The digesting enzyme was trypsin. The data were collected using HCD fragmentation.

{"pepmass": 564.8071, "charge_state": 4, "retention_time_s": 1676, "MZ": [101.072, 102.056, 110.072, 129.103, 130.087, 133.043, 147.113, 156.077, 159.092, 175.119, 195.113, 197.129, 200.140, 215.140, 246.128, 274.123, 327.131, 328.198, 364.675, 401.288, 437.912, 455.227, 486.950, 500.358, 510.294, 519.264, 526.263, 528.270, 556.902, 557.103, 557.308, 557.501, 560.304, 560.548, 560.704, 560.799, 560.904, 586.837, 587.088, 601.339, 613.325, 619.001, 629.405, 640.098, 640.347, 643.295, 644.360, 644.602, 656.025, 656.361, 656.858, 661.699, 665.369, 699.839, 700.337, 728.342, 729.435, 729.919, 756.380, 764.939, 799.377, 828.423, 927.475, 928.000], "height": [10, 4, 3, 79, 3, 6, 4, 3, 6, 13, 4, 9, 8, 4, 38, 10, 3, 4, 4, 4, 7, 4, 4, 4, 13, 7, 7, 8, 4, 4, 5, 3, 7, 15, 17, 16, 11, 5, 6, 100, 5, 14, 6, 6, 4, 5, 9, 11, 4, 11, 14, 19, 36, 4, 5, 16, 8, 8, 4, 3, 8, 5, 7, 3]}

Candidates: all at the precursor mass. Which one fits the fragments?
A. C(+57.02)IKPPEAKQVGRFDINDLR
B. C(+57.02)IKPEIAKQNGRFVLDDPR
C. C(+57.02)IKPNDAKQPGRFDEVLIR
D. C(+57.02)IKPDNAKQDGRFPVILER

C(+57.02)IKPNDAKQPGRFDEVLIR, option C. Matched b and y ions by option: 6 for A, 5 for B, 17 for C and 15 for D.

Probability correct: 99%
Assigned peaks: 175.12 y1 +R; 401.29 y3 +LI; 500.36 y4 +V; 629.41 y5 +E; 601.34 y10 2+; 665.37 y11 2+ +Q; 764.94 y13 2+ +AK; 510.29 y13 3+; 928.00 y16 2+ +PND; 619.00 y16 3+; 661.70 y17 3+ +K; 274.12 b2 +C(+57.02)I; 728.34 b6; 364.68 b6 2+; 799.38 b7 +A; 927.48 b8 +K; 528.27 b9 2+ +Q; 656.36 y11-H2O 2+; 656.86 y11-NH3 2+; 519.26 b9-H2O 2+; 133.04 a1; 246.13 a2; 560.30 parent-H2O 4+; 560.55 parent-NH3 4+; 200.14 AK internal; 327.13 PND internal; 328.20 AKQ internal; 455.23 KPND internal; 526.26 PNDAK internal; 101.07 immonium Q; 102.06 immonium E; 560.80 parent-NH3 4+ isotope